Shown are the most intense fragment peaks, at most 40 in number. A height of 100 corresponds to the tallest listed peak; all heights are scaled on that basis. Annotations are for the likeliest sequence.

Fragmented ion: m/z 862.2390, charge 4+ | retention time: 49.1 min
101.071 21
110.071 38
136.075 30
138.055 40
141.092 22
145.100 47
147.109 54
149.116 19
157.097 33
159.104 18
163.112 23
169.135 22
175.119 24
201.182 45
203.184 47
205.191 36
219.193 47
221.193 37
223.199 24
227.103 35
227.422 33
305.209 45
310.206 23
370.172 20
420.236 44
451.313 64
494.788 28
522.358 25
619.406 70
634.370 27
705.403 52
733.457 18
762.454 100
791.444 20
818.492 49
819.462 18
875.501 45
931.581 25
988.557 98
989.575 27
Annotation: 227.103 -> int PE; 305.209 -> cleaved tag; 310.206 -> y3^2; 370.172 -> int PSAN; 420.236 -> b1; 451.313 -> y1; 494.788 -> y7^2; 522.358 -> y2; 619.406 -> y3; 634.370 -> b3; 705.403 -> b4; 733.457 -> y4; 762.454 -> b8^2; 791.444 -> y13-H2O^2; 818.492 -> b5; 875.501 -> b10^2; 931.581 -> b6; 988.557 -> y7
Suggested sequence: (itraq8)-DTIALLC(cam)K(itraq8)PEPELNAAIPSANPAK(itraq8)
Conf.: secure
PTMs: an iTRAQ 8-plex tag on the N-terminus, carbamidomethylation on C7, an iTRAQ 8-plex tag on K8 and an iTRAQ 8-plex tag on K24
Molecular formula: C132[13C]21H257N38[15N]3O45S
Precursor error: -4.3 ppm
Bonds covered: 12 of 23
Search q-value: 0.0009
Stretches of unproven order: T2-I3, C7-K8, P9-E10, P11-I17, P18-A20

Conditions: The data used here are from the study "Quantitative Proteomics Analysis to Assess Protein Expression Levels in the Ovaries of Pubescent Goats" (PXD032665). The biological source of the sample is Capra hircus. Recorded for this sample: strain: Anhui white goat; material: ovary; itraq mix: prepubertal and pubertal ovaries. The protease here was trypsin. Mass spectrometer used: Q Exactive HF.